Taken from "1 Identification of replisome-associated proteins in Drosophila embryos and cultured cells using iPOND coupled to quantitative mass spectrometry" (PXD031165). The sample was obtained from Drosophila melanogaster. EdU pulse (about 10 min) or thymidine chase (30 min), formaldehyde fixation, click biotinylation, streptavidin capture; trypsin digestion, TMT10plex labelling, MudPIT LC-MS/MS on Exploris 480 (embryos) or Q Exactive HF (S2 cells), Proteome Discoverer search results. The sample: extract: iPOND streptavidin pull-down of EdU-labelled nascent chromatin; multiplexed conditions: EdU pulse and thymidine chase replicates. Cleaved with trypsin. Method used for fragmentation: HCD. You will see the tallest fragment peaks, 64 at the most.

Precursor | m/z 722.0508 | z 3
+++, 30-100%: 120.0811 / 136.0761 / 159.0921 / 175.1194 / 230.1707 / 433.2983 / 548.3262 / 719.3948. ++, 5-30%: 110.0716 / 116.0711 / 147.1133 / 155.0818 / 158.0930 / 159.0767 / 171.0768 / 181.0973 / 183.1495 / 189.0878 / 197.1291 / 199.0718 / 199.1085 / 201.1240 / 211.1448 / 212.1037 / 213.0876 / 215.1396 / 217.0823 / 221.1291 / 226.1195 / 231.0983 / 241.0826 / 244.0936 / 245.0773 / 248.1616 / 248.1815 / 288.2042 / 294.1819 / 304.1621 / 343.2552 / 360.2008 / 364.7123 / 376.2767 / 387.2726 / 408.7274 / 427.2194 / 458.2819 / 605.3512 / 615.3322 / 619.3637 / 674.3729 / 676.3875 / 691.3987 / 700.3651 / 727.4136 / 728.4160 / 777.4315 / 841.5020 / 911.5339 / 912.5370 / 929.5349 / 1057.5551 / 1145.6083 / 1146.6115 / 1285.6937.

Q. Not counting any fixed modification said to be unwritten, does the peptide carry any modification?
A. Yes, the peptide carries a TMT 6/10/11-plex tag on the N-terminus and a TMT 6/10/11-plex tag on K16.

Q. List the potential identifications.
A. {"(+229.16)-LDFNPLTDELTGADGK(+229.16)": "90%"}

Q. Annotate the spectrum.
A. 376.2767: y1, 433.2983: y2, 548.3262: y3, 619.3637: y4, 676.3875: y5, 777.4315: y6, 343.2552: b1, 458.2819: b2, 605.3512: b3, 719.3948: b4, 929.5349: b6, 1145.6083: b8, 691.3987: a4, 244.0936: internal GAD, 427.2194: internal PLTD, 120.0811: imm. F, 230.1707: whole tag

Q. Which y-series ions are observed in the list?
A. y1, y2, y3, y4, y5 and y6.